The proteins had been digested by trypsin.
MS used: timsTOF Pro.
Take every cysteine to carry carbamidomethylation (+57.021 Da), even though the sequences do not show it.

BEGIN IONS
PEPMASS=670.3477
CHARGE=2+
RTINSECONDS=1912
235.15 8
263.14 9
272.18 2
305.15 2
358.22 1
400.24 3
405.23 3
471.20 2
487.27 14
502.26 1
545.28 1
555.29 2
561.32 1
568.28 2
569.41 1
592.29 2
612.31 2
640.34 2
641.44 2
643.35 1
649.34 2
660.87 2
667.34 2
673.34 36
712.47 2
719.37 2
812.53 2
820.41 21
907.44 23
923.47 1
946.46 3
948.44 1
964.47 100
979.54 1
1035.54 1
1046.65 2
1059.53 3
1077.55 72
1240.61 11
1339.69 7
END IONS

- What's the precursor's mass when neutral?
  With 1.00728 as the proton mass, (m/z − 1.00728) × 2 = 1338.681 Da.

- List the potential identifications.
  VYLGSFWSQPR (confidence 0.99)

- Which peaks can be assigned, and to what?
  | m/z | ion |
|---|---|
| 964.47 | y8 |
| 1077.55 | y9 |
| 673.34 | y5 |
| 907.44 | y7 |
| 820.41 | y6 |
| 487.27 | y4 |
| 1240.61 | y10 |
| 235.15 | a2 |
| 1059.53 | y9-H2O |
| 946.46 | y8-H2O |
| 400.24 | y3 |
| 649.34 | b6-H2O |
| 667.34 | b6 |
| 272.18 | y2 |
| 358.22 | b3-H2O |
| 502.26 | b5-H2O |

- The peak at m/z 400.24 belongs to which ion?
  What appears at m/z 400.24 is y3, namely the last 3 residues (QPR), charge 1+.